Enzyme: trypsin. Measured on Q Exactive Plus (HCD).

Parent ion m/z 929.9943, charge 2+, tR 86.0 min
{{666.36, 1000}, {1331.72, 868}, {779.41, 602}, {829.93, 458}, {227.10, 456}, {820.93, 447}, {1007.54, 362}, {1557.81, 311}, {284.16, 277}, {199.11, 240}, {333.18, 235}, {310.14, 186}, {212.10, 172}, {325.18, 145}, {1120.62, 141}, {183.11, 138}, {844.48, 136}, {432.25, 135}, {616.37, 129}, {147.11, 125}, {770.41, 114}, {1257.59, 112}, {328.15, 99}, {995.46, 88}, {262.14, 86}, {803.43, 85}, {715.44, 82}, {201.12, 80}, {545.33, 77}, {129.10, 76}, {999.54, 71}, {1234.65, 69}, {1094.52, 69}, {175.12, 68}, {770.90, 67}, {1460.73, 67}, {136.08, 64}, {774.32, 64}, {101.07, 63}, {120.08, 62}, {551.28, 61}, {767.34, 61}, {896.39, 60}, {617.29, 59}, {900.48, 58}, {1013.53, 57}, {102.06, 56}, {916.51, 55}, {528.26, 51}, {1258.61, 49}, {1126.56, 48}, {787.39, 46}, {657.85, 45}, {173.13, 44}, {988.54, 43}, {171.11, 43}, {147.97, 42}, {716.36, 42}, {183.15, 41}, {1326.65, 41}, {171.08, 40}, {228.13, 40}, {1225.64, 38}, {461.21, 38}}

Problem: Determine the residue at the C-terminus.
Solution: The residue is lysine (K).

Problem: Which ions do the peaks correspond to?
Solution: 102.06 immonium E; 129.10 y1-H2O; 136.08 immonium Y; 147.11 y1; 171.11 internal VA; 173.13 a2; 183.11 b2-H2O; 199.11 internal TP; 201.12 b2; 212.10 internal PN; 227.10 internal PE; 228.13 internal NI; 262.14 y2; 284.16 b3-H2O; 310.14 internal TPE-H2O; 325.18 internal PNI; 328.15 internal TPE; 333.18 y3; 432.25 y4; 528.26 b5; 545.33 y5; 551.28 internal PEPNI; 616.37 y6; 617.29 internal PNIYE; 657.85 y12-NH3++; 666.36 y12++; 715.44 y7; 716.36 internal PNIYEV; 770.41 y14-H2O++; 770.90 y14-NH3++; 779.41 y14++; 820.93 y15-H2O++; 829.93 y15++; 844.48 y8; 1007.54 y9; 1120.62 y10; 1331.72 y12; 1557.81 y14

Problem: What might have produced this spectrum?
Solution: ISTPEPNIYEVALVADK
P(correct): 99%

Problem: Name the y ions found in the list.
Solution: y1, y2, y3, y4, y5, y6, y7, y8, y9, y10, y12, y14 and y15.

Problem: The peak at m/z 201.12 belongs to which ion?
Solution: For m/z 201.12, the assignment is b2: the first 2 residues (IS), charge 1+.